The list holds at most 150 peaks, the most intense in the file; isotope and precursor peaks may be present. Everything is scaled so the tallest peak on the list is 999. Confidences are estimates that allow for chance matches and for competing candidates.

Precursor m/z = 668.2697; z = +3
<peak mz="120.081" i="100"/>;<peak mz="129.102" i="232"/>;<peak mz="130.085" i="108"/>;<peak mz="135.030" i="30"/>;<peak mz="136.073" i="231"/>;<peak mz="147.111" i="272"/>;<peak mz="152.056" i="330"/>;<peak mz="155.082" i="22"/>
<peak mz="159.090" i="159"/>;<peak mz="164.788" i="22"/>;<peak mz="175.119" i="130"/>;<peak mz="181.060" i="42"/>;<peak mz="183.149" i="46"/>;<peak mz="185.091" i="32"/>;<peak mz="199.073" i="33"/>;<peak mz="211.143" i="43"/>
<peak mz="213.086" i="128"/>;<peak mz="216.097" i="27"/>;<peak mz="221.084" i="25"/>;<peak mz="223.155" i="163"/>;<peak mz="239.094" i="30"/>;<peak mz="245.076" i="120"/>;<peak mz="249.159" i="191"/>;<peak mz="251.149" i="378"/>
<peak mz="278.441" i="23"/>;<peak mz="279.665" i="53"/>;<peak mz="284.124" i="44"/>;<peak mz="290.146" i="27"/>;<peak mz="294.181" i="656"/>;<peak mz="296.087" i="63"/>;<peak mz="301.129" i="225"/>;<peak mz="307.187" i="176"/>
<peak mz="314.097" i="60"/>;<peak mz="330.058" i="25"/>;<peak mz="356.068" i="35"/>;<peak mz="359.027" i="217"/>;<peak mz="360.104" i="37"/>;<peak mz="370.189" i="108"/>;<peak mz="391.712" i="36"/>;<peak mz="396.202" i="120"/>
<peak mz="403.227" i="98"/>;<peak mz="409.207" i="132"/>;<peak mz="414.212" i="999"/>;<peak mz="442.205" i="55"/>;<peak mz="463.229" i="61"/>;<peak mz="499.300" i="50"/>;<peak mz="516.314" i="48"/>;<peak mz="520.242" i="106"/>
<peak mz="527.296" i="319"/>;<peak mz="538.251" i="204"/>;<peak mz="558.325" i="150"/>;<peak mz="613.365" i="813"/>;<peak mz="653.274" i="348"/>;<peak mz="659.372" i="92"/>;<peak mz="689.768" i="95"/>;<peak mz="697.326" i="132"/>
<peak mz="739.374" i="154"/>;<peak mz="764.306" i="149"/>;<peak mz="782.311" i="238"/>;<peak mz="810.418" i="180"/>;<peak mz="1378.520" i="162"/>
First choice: IYHLPDAES[+79.9663]DEDEDFK (confidence 0.98)
Mods: phosphorylation on S9 | Formula: C84H120N19O36P | Source protein: Septin-2 (SEPTIN2, Q15019) | Protein positions: 210-225 | Protein's organism: Homo sapiens | Residues the ladder does not order: I1-H3, P5-D6, E8-D10
Fragment annotation:
ion	m/z
b3	414.212
y2	294.181
internal-HL	251.149
y5	653.274
b4	527.296
y1	147.111
y6	782.311
y1-18	129.102
Imm-Y	136.073
internal-YH	301.129
y4	538.251
a2	249.159
b7	810.418
internal-HL-28	223.155
y12-98	1378.520
b6	739.374
y6-18	764.306
y3	409.207
internal-PD	213.086
internal-DE	245.076
b3-18	396.202
y1-17	130.085
b6(2+)	370.189
y4-18	520.242
Imm-F	120.081
y12-98(2+)	689.768
internal-HLPD	463.229
a4	499.300
internal-LP-28	183.149
internal-PDA	284.124
internal-LP	211.143
internal-DED	360.104
internal-PD-28	185.091

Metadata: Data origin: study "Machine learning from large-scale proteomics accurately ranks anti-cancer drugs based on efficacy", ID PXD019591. In terms of species, the sample is from Homo sapiens. Conditions of this sample: material: cancer cell line. Protease for the digest: trypsin. The instrument in this experiment was Q Exactive Plus.